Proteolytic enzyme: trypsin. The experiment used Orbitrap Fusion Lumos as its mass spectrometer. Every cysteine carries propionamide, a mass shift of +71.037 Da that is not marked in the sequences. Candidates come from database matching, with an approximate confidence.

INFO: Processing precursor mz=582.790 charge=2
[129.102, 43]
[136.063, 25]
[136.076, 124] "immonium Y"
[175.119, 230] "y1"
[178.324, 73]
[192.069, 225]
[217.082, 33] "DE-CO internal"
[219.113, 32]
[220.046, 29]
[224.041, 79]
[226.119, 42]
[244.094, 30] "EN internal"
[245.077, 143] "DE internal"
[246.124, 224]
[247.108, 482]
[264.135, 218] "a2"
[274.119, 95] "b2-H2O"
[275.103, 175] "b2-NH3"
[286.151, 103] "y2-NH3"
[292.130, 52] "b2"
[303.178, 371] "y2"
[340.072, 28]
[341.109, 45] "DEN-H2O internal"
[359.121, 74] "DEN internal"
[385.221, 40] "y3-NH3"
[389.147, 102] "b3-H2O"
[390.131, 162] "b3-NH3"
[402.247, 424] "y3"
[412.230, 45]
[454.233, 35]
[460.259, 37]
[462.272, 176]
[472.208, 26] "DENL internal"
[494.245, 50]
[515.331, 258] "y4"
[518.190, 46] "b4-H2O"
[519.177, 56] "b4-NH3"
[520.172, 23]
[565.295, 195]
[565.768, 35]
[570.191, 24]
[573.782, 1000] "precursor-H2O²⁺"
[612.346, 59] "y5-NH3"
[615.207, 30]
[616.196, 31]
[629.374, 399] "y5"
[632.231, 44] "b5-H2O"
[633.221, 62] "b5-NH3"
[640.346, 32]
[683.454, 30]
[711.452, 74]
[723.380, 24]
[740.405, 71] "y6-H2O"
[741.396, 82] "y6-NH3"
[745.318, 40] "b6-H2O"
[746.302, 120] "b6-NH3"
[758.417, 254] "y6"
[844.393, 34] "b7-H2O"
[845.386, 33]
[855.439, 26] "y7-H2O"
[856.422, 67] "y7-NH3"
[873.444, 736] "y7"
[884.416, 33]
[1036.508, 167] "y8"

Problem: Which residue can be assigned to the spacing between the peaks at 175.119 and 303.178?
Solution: Difference 128.059, in line with glutamine (Q) (residue mass 128.059).

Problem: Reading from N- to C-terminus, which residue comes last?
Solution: Arginine (R).

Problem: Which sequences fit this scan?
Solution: QYDENLVQR (confidence 0.99)

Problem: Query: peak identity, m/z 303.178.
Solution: That's y2 at m/z 303.178, in other words the last 2 residues (QR), charge 1+.